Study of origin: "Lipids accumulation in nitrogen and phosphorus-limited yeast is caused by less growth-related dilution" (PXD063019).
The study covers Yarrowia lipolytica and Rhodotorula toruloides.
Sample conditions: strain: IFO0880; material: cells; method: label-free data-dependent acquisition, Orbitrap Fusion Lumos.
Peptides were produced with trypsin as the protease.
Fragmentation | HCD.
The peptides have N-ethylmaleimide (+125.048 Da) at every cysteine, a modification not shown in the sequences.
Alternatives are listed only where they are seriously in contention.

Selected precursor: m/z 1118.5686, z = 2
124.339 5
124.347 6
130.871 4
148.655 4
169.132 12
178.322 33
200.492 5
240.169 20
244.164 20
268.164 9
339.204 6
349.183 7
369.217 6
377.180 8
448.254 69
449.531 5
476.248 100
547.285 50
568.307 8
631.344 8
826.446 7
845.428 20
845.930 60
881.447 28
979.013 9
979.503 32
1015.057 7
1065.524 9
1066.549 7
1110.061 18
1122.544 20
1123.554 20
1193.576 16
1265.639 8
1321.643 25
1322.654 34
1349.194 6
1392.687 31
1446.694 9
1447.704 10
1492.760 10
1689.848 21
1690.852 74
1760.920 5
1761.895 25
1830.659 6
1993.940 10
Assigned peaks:
- 244.164: y2
- 268.164: int APV
- 339.204: int APVA
- 349.183: a4
- 369.217: y4-NH3
- 377.180: b4
- 448.254: a5
- 476.248: b5
- 547.285: b6
- 631.344: y7
- 826.446: b9-H2O
- 845.428: y19^2
- 881.447: b20-H2O^2
- 979.013: y22^2
- 1065.524: y11
- 1110.061: parent-NH3^2
- 1122.544: y12
- 1123.554: y12 13C
- 1193.576: y13
- 1321.643: y15
- 1322.654: y15 13C
- 1392.687: y16
- 1689.848: y19
- 1760.920: y20
Best match: [-18.0106]-EPAPVAPTVAGAAGPEAHSSAAAPK (tentative)
Neutral mass: 2235.123 Da